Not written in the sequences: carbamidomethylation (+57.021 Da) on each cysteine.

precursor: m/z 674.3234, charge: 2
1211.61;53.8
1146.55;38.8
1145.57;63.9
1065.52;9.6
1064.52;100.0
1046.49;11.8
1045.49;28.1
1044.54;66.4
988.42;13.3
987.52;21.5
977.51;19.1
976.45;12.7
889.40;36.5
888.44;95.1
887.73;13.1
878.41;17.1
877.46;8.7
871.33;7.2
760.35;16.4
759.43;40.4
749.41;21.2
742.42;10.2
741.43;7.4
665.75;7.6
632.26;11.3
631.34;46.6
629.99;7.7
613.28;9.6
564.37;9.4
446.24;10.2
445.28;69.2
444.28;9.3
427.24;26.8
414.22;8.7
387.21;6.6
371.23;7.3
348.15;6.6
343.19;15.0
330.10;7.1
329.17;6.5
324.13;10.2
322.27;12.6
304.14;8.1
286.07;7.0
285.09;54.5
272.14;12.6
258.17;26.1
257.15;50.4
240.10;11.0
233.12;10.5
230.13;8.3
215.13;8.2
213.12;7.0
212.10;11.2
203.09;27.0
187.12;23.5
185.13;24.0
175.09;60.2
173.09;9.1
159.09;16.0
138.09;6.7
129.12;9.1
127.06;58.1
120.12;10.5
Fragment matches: 888.44 y6 | 445.28 y3 | 1044.54 y8 | 1145.57 y9 | 175.09 a2 | 631.34 y4 | 759.43 y5 | 1146.55 y9 iso1 | 889.40 y6 iso1 | 1045.49 y8 iso1 | 203.09 b2 | 427.24 y3-H2O | 185.13 y1 or b2-H2O | 987.52 y7 | 760.35 y5 iso1 | 159.09 imm. W | 343.19 b4-H2O | 988.42 y7 iso1 | 632.26 y4 iso1 | 446.24 y3 iso1 | 742.42 y5-NH3 | 613.28 y4-H2O | 304.14 b3 | 629.99 y10-H2O 2+ | 741.43 y5-H2O | 871.33 y6-NH3 | 330.10 y2-H2O | 348.15 y2
Putative IDs:
1. AMTGVEQWPYR(+10.01) (very high)
Modifications: a heavy SILAC label on R11; Calculated monoisotopic mass: 1346.6317 Da; Error: +0.4 ppm; Explained intensity: 54%; Bonds covered: 8 of 10; Taxon: Homo sapiens; Observed mass: 1346.632 Da; Residues the ladder does not order: A1-M2, Y10-R11

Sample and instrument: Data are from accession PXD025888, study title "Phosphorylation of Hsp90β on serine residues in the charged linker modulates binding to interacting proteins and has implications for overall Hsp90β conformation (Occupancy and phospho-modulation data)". Biological source: Homo sapiens. The instrument in this experiment was Orbitrap Fusion. Low-resolution MS/MS; allow 0.5 m/z on fragment masses.